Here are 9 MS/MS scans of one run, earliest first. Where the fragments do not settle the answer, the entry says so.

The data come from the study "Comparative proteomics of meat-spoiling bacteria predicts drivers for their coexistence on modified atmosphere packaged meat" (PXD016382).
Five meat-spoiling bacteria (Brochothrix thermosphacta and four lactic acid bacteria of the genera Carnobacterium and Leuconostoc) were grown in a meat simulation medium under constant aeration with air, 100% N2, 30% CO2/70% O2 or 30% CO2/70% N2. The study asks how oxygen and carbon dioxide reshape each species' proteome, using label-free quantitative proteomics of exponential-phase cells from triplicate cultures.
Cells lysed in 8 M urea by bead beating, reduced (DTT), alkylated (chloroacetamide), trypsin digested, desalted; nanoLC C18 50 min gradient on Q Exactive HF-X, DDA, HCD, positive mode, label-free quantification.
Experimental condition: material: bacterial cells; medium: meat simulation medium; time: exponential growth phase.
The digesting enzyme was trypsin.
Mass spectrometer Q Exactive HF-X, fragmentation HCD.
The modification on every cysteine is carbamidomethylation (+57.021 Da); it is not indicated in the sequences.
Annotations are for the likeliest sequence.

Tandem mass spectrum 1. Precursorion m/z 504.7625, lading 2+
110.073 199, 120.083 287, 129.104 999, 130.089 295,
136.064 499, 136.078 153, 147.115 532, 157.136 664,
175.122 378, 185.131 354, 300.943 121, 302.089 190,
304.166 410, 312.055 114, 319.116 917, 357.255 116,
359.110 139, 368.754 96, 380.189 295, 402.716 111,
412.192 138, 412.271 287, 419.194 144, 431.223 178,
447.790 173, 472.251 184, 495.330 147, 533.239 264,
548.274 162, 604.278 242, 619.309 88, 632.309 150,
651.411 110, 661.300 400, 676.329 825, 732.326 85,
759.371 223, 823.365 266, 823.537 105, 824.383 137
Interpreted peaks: y1 = 147.115; y7 2+ = 402.716; y8 2+ = 431.223; y1-NH3 = 130.089; imm F = 120.083
Proposed sequence: FGKDN(deam)GLEK
Confidence: uncertain, 50%

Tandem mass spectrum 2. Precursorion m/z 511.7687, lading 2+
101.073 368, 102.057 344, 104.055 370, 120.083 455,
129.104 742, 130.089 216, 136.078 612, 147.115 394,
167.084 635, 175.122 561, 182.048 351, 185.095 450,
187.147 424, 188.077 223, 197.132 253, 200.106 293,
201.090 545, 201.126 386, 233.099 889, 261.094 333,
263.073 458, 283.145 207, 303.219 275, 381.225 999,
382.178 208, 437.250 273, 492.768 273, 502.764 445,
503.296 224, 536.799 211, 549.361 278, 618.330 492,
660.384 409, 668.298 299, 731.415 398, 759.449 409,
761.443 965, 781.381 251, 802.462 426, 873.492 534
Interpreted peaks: y1 = 175.122; y2 = 303.219; y4 = 549.361; y6 = 761.443; y6 2+ = 381.225; b2 = 261.094; a2 = 233.099; imm E = 102.057; imm M = 104.055; imm F = 120.083
Proposed sequence: MEPDVFKR as its M+1 isotope
Confidence: probable, 95%
Modifications: none
Molecular formula: C45H72N12O13S
Intensity explained: 32%

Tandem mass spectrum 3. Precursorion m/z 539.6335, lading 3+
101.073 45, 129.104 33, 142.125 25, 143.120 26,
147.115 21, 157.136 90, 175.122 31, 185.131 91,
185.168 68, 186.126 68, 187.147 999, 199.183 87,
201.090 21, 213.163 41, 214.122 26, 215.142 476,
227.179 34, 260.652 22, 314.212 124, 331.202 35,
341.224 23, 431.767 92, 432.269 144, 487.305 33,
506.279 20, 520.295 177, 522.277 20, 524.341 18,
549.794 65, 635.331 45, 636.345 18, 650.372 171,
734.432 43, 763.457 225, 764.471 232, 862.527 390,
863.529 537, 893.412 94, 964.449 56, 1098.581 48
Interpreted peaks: y1 = 175.122; y4 = 520.295; y4 2+ = 260.652; y5 = 635.331; y7 = 893.412; y8 = 964.449; a1 = 101.073
Proposed sequence: QALVKLAEEDPTFR
Confidence: favoured, 70%

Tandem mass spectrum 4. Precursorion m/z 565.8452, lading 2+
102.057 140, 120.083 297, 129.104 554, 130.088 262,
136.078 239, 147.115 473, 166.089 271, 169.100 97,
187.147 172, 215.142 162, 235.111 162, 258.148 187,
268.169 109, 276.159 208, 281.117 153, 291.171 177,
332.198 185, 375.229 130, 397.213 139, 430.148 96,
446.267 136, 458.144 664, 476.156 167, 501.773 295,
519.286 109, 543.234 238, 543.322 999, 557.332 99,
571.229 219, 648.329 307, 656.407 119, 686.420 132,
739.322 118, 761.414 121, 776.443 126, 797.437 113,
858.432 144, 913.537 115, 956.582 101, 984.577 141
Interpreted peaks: y1 = 147.115; y4 = 332.198; b9 = 913.537; b10 = 984.577; y1-NH3 = 130.088; y3-NH3 = 258.148; precursor-NH3 2+ = 557.332; imm F = 120.083
Proposed sequence: RPFTAIIGGAK
Confidence: uncertain, 50%

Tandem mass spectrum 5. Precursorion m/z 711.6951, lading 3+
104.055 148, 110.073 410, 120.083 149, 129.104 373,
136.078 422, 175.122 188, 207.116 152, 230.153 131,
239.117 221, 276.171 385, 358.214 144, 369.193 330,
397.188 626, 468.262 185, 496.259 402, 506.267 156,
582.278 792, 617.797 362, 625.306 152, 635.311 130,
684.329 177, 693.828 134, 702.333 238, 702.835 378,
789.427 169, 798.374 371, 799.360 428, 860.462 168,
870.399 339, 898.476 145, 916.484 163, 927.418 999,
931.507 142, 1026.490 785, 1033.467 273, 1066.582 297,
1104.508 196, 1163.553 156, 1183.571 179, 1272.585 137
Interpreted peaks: y6 = 684.329; y7 = 799.360; y8 = 870.399; y9 = 1033.467; y10 = 1104.508; b9 = 916.484; y1-H2O = 129.104; b9-H2O = 898.476; imm Y = 136.078
Proposed sequence: VKQGDTLSSIAYAN(deam)GTTYDK
Confidence: probable, 90%
Modifications: deamidation on N14
Molecular formula: C92H145N23O35
Intensity explained: 21%

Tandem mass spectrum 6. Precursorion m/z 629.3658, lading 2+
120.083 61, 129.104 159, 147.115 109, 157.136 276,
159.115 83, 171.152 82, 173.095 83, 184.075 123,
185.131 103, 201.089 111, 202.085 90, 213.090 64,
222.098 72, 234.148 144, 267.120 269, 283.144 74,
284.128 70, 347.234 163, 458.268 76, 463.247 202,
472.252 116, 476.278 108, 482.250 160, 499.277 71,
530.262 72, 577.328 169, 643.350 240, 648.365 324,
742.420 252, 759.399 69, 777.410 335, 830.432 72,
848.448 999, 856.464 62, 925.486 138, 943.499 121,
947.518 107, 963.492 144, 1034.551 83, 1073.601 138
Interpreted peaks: y1 = 147.115; y8 2+ = 458.268; y10 = 1073.601; b2 = 185.131; a2 = 157.136
Proposed sequence: AISAEINELAVK
Confidence: outside chance, 30%

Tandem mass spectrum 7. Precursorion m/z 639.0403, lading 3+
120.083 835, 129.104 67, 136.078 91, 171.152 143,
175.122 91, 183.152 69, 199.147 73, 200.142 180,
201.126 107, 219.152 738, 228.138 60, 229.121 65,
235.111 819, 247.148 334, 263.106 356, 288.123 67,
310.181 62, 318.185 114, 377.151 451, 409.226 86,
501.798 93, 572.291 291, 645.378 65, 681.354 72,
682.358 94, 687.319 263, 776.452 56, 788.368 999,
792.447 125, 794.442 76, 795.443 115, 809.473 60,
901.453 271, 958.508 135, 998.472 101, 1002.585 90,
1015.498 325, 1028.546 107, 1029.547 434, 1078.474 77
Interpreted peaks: y1 = 175.122; y5 = 645.378; y6 = 792.447; y8 = 1002.585; y8 2+ = 501.798; imm F = 120.083
Proposed sequence: VADKLGSAGLPLFQTQLR as its M+1 isotope
Confidence: uncertain, 60%

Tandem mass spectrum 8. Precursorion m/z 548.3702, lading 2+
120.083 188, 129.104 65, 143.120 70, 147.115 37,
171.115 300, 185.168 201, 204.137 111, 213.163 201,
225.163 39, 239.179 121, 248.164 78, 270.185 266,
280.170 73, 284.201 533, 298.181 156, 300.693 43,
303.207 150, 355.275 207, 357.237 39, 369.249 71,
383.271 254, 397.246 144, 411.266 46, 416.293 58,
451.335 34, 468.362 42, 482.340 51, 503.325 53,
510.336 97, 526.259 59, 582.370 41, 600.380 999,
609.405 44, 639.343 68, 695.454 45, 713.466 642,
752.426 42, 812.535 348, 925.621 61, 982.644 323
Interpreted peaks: y1 = 147.115; y2 = 204.137; y3 = 303.207; y4 = 416.293; y5 = 503.325; y6 = 600.380; y6 2+ = 300.693; y7 = 713.466; y7 2+ = 357.237; y8 = 812.535; y9 = 925.621; y10 = 982.644; b2 = 171.115; b3 = 284.201; b4 = 383.271; y1-H2O = 129.104; y6-H2O = 582.370; y7-H2O = 695.454; a2 = 143.120; a4 = 355.275; LV-CO internal = 185.168; LV internal = 213.163; GLV internal = 270.185; LPS-H2O internal = 280.170; LPS internal = 298.181; LPSL internal = 411.266
Proposed sequence: IGLVLPSLVGK
Confidence: secure, 99%
Modifications: none
Molecular formula: C52H94N12O13
Intensity explained: 83%
Specificity: one end was not made by the enzyme

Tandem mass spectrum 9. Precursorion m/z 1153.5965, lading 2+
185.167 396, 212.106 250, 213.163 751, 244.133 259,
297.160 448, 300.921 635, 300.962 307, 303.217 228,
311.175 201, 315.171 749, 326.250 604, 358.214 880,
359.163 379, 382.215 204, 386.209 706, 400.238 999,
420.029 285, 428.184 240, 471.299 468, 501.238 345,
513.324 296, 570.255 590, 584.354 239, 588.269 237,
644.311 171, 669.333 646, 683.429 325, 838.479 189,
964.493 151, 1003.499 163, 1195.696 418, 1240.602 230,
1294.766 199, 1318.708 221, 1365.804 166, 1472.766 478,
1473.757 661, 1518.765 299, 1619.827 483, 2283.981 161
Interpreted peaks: y3 = 358.214; y4 = 471.299; y13 = 1472.766; b2 = 244.133; b3 = 315.171; b4 = 386.209; b5 = 501.238; b6 = 588.269; b3-H2O = 297.160; b6-H2O = 570.255; b7-H2O = 669.333; PN internal = 212.106; TAAD internal = 359.163; PFAQAE internal = 644.311; y13 M+1 = 1473.757
Proposed sequence: (carb)-VTAADSVFPFAQAETAWLPNK
Confidence: uncertain, 40%